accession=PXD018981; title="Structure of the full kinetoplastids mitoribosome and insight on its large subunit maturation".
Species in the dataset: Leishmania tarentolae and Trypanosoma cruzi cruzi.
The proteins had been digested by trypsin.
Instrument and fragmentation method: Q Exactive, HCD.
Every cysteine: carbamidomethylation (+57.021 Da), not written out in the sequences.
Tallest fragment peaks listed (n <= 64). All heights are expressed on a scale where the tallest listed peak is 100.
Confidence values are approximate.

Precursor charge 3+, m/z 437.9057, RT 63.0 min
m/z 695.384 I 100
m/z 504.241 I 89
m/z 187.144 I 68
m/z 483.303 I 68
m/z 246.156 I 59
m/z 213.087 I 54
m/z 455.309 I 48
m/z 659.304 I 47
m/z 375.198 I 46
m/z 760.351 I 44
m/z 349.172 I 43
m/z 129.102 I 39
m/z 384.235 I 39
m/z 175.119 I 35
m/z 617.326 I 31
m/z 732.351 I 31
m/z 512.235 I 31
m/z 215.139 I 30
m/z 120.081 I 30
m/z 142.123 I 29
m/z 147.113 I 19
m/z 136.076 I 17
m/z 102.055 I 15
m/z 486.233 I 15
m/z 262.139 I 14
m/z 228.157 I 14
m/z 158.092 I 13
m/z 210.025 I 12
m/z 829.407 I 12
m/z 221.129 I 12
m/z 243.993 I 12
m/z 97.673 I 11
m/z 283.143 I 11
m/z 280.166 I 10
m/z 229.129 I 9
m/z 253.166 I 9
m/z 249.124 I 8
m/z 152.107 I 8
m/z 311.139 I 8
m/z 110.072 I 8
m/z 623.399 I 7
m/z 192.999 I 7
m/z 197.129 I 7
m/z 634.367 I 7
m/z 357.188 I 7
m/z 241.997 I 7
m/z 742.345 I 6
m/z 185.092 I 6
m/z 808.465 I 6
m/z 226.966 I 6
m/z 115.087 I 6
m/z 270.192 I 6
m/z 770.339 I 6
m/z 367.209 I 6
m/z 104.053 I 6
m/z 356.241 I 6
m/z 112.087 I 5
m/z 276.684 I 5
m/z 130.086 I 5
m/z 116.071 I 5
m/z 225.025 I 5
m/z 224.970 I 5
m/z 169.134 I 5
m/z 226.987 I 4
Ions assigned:
175.119: y1
246.156: y2
375.198: y3
504.241: y4
617.326: y5
732.351: y6
829.407: y7
270.192: b2
384.235: b3
483.303: b4
695.384: b6
808.465: b7
158.092: y1-NH3
229.129: y2-NH3
357.188: y3-H2O
486.233: y4-H2O
253.166: b2-NH3
367.209: b3-NH3
356.241: a3
455.309: a4
169.134: int(VP-CO)
185.092: int(PD-CO)
197.129: int(VP)
213.087: int(PD)
102.055: imm E
112.087: imm R-NH3
Best candidate: LRNVPDIEEAR [0.99]
Precursor error: +0.8 ppm
Cleavages seen: 9 of 10
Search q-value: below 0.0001
Source protein: Uncharacterized protein (LtaPh_2710600, A0A640KKI3)
Location: 174-184
Taxon: Leishmania tarentolae
Neutral mass: 1310.695 Da
Another precursor seems to contribute: ITFYSDK, 2+, precursor 437.22. Ions: y1 147.113, b2 215.139, y2 262.139, y3 349.172, y4 512.235, y5 659.304, y6 760.351